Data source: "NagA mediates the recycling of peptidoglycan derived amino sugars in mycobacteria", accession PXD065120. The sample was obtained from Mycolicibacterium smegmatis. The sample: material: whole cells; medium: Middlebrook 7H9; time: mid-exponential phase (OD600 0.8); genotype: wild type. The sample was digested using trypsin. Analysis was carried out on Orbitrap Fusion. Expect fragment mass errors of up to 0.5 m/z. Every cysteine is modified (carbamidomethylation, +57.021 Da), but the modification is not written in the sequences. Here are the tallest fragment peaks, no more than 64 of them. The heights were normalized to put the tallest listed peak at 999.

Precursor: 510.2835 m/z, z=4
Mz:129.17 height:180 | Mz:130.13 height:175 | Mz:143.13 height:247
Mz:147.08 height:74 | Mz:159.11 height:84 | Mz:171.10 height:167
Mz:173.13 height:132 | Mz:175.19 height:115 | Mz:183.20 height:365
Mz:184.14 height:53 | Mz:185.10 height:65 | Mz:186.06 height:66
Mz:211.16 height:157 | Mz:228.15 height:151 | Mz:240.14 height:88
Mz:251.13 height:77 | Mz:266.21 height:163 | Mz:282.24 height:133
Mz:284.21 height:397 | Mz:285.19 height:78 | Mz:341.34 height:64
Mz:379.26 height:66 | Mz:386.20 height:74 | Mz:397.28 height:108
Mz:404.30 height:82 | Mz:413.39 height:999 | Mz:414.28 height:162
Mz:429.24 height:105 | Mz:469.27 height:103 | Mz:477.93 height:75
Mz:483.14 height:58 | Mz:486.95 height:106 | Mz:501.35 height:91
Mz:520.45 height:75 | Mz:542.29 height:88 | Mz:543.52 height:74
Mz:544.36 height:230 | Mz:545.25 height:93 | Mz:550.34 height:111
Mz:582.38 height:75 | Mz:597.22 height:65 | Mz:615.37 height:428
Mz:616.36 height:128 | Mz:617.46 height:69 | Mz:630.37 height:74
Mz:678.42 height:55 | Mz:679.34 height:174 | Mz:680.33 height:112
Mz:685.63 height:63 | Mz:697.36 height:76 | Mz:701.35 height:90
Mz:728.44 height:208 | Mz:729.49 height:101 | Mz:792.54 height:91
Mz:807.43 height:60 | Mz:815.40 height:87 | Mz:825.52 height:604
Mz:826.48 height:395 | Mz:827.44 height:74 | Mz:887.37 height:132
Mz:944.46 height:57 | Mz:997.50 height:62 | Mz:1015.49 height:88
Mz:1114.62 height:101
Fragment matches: y1-H2O 129.17, a2 143.13, y1 147.08, immonium W 159.11, b2 171.10, y2-H2O 266.21, b3-H2O 282.24, y2 284.21, y3-H2O 379.26, y3 397.28, y7 2+ 413.39, y4 544.36, y4 M+1 545.25, y5 615.37, y5 M+1 616.36, y6 728.44, y6 M+1 729.49, y7-H2O 807.43, y7 825.52, y7 M+1 826.48, b8 887.37, b11 1114.62
Candidates, best first:
* VAEKWADSLGGVPLAFIHK (confidence 99%)
Calculated mass: 2037.1047 Da
Mass error: +0.1 ppm
Protein match: Ribose-phosphate pyrophosphokinase (prs, I7FK71)
Position in protein: 184-202
Precursor neutral mass: 2037.105 Da
Order not fixed by the main ion series: V1-A2, E3-S8, L9-G11